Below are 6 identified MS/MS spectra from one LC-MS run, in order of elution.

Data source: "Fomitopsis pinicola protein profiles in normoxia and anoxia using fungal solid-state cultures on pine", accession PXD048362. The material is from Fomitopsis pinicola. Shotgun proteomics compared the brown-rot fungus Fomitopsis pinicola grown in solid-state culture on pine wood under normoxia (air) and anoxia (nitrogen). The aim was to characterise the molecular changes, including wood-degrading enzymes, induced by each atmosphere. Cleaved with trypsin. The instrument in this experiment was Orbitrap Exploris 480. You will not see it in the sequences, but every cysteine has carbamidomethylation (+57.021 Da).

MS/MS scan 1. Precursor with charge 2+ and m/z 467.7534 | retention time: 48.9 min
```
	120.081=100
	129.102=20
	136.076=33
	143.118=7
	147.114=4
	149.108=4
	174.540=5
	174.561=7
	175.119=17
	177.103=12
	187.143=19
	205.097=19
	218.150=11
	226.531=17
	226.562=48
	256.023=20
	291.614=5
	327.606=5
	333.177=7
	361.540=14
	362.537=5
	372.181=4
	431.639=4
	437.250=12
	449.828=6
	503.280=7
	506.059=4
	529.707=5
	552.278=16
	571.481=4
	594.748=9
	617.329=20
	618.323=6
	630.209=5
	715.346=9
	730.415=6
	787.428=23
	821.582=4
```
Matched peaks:
imm. F	120.081
y1-H2O	129.102
y1	147.114
a2	177.103
b2	205.097
y2	218.150
y3	333.177
y5	503.280
y6	617.329
y7	730.415
y8	787.428
Possible sequences: {"FGLNGLDAK": "99%"}

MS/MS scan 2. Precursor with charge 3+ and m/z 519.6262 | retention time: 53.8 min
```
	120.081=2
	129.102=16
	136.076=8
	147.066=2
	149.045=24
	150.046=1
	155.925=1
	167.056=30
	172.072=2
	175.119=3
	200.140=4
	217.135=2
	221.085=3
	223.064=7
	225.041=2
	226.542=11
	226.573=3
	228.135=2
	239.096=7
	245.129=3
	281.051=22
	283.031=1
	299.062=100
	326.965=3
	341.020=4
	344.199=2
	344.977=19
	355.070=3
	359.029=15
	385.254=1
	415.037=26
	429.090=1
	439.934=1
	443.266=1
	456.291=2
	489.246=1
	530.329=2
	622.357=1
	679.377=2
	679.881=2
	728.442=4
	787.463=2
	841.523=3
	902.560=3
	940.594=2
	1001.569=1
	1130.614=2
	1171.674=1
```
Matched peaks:
y1	175.119
b2	200.140
y4	530.329
y10++	622.357
y11++	679.377
y11++ 13C	679.881
y6	787.463
y8	1001.569
y9	1130.614
Possible sequences: {"AKNLEDVEKELLR": "90%"}

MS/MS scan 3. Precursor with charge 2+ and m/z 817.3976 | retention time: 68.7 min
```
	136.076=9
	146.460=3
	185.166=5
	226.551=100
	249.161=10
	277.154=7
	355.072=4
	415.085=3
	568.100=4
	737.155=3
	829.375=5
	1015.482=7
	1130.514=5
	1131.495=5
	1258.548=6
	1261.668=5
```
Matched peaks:
imm. Y	136.076
a2	249.161
b2	277.154
y7	829.375
y9	1015.482
y10	1130.514
y11	1258.548
Possible sequences: {"IYVQDSVYADFASR": "90%"}

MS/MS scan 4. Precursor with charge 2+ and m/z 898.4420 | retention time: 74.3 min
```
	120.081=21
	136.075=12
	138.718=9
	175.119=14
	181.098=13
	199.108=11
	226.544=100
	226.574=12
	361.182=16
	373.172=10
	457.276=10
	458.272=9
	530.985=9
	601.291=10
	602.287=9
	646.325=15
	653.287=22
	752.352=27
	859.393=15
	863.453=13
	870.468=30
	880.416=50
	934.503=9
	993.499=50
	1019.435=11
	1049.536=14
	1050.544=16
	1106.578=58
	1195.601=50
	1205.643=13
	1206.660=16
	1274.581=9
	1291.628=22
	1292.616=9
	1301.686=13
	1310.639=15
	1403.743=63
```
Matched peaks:
imm. F	120.081
y1	175.119
b2-H2O	181.098
b2	199.108
b4	373.172
b6	601.291
y7	870.468
y10	1195.601
y11-H2O	1292.616
y11	1310.639
Possible sequences: {"TPSSIDPNNPPWPAFR": "90%"}
Likely interfering peptide: KSQIFSTAADNQPTVLIQVYEGER (3+, m/z 898.80): y3 361.182, b4 457.276, y5 653.287, y7 880.416, b9 934.503, y8 993.499, b12 1291.628

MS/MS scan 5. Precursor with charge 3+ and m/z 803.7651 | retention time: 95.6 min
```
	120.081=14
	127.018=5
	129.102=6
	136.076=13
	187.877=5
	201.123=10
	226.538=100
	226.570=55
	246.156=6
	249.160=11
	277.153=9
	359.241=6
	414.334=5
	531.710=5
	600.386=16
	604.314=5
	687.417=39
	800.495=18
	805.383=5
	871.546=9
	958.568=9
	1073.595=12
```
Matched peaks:
imm. F	120.081
imm. Y	136.076
int IS	201.123
y2	246.156
a2	249.160
b2	277.153
y3	359.241
y6	600.386
y7	687.417
y8	800.495
y9	871.546
y10	958.568
y11	1073.595
Possible sequences: {"YLFGSVGVLGQTNDSAISGALIAR": "90%"}

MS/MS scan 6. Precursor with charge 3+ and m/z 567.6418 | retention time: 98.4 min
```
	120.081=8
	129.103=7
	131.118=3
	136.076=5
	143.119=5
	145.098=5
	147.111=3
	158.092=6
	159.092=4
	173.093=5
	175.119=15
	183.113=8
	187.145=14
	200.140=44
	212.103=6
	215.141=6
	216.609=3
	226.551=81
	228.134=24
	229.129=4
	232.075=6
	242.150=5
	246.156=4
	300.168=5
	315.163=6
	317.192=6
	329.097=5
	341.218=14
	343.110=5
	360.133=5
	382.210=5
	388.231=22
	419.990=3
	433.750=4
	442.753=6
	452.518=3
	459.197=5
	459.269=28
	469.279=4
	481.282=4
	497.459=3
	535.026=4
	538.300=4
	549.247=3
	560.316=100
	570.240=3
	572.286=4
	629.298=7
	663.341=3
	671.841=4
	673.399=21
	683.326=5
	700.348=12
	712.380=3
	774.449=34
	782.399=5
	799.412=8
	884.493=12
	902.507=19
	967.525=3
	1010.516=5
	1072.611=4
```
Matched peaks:
int TA-CO	145.098
y1-NH3	158.092
int TA	173.093
y1	175.119
int TI-CO	187.145
a2	200.140
int TI	215.141
b2	228.134
y2-NH3	229.129
int CA	232.075
int LQ	242.150
y2	246.156
y3-NH3	300.168
y3	317.192
b3	341.218
int QCA	360.133
y4	388.231
y9-H2O++	442.753
y5	459.269
b4	469.279
y6	560.316
y13-H2O++	671.841
y7	673.399
b6-NH3	683.326
b6	700.348
y8	774.449
b7	799.412
y9-H2O	884.493
y9	902.507
b9-H2O	1010.516
y11	1072.611
Possible sequences: {"NLLQCAVQTITAAAAR": "99%"}